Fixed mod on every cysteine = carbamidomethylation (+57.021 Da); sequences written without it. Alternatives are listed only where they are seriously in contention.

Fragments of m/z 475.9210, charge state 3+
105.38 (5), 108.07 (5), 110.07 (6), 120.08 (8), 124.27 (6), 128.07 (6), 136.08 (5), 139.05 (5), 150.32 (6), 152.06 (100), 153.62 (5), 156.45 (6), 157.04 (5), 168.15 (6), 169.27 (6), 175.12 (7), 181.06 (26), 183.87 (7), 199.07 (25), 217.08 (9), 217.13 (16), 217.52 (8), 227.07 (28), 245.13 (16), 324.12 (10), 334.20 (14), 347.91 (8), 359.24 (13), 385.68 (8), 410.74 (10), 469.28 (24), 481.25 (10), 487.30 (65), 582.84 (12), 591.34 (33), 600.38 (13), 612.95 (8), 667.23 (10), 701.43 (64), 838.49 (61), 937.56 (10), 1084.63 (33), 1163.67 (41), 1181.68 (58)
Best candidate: EDPFVHTIQIAR
Estimated probability: 99%
Elemental formula: C64H100N18O19; Mass error: -0.0 ppm; Matched intensity: 65%; Bond coverage: 9 of 11; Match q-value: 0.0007; Precursor neutral mass: 1424.741 Da
Interpreted peaks:
m/z 175.12: y1+
m/z 359.24: y3+
m/z 487.30: y4+
m/z 600.38: y5+
m/z 701.43: y6+
m/z 838.49: y7+
m/z 937.56: y8+
m/z 469.28: y8++
m/z 1084.63: y9+
m/z 1181.68: y10+
m/z 591.34: y10++
m/z 410.74: y7-H2O++
m/z 1163.67: y10-H2O+
m/z 227.07: b2-H2O+
m/z 324.12: b3-H2O+
m/z 217.08: a2+
m/z 217.13: internal PF-CO
m/z 245.13: internal PF
m/z 481.25: internal PFVH
m/z 110.07: imm H
m/z 120.08: imm F

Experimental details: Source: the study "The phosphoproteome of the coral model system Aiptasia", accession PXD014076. Organism: Exaiptasia diaphana. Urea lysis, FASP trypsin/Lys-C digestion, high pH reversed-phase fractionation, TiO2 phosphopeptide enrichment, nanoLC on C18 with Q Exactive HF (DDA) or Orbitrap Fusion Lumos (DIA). Conditions of this sample: material: whole anemones; extract: TiO2 phosphopeptide enrichment after high pH fractionation. The digest was prepared with trypsin. The software merged each recognised isotope cluster into one peak at charge 1.